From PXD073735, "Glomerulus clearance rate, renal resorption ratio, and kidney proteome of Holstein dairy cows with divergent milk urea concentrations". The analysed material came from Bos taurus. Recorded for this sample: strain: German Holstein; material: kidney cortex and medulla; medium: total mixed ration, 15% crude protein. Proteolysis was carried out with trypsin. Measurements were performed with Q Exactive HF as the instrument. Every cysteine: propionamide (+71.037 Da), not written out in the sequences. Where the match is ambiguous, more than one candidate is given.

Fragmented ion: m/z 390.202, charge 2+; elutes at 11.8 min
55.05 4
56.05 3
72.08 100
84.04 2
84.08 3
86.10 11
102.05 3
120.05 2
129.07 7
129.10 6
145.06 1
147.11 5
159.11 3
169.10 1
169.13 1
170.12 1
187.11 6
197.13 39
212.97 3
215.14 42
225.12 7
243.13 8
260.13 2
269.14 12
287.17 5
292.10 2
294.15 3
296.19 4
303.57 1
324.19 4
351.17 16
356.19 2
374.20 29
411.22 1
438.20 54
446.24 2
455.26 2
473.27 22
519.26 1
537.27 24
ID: EIVSGM(+15.99)K - very high
Modified residues: oxidation on M6
Chemical formula: C32H58N8O12S
Monoisotopic mass: 778.3895 Da
Matched intensity: 84%
Bonds covered: 5 of 6
Neutral mass: 778.389 Da
Marked peaks: y1 147.11 | y2 294.15 | y3 351.17 | y4 438.20 | y5 537.27 | y5 2+ 269.14 | b2 243.13 | y1-H2O 129.10 | y3-CH4SO 287.17 | y4-CH4SO 374.20 | y5-CH4SO 473.27 | y5-H2O 519.26 | y5-H2O 2+ 260.13 | b2-H2O 225.12 | b3-H2O 324.19 | b4-H2O 411.22 | a1 102.05 | a2 215.14 | internal SG 145.06 | internal VS-CO 159.11 | internal VS-H2O 169.10 | internal VS 187.11 | internal SGM(+15.99) 292.10 | V immonium 72.08 | E-H2O immonium 84.04 | K-NH3 immonium 84.08 | L/I immonium 86.10